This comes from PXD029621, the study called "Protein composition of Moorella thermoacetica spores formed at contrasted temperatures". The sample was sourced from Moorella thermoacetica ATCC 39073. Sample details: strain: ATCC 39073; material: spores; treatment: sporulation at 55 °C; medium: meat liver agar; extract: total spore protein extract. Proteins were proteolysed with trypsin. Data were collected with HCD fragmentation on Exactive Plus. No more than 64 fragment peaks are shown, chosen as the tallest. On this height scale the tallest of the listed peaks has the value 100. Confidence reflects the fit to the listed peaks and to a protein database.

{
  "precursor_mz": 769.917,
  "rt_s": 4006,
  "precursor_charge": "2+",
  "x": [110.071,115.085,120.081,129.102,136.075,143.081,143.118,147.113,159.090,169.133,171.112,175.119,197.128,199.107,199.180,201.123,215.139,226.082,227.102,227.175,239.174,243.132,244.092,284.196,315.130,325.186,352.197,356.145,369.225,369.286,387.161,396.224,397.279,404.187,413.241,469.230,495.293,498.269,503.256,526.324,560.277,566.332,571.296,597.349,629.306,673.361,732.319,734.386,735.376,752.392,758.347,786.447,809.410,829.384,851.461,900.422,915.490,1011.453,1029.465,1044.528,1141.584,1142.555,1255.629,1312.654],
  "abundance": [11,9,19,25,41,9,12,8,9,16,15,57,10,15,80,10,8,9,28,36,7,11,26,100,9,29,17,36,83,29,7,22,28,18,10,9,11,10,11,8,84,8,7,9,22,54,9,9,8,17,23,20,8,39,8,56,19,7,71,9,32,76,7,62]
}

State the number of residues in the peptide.
14 residues long.

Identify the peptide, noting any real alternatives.
  IIGLLEAAEMEPPR [99%]

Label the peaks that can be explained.
* 284.196 = b3
* 369.225 = y3
* 199.180 = a2
* 1142.555 = y10
* 1029.465 = y9
* 1312.654 = y12
* 175.119 = y1
* 900.422 = y8
* 829.384 = y7
* 227.175 = b2
* 369.286 = a4
* 397.279 = b4
* 227.102 = int EP
* 758.347 = y6
* 629.306 = y5
* 352.197 = y3-NH3
* 199.107 = int EP-CO
* 171.112 = int IG
* 143.118 = int IG-CO
* 243.132 = int LE
* 498.269 = y4
* 413.241 = int GLLE
* 115.085 = int AA-CO
* 143.081 = int AA
* 215.139 = int LE-CO
* 1011.453 = y9-H2O
* 1255.629 = y11

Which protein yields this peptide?
Septum site-determining protein MinD (Moth_0542, Q2RL17), residues 155 to 168 (not unique: other genes encoding it, 1).

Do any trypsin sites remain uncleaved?
Count: 0.

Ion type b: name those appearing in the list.
b2, b3 and b4.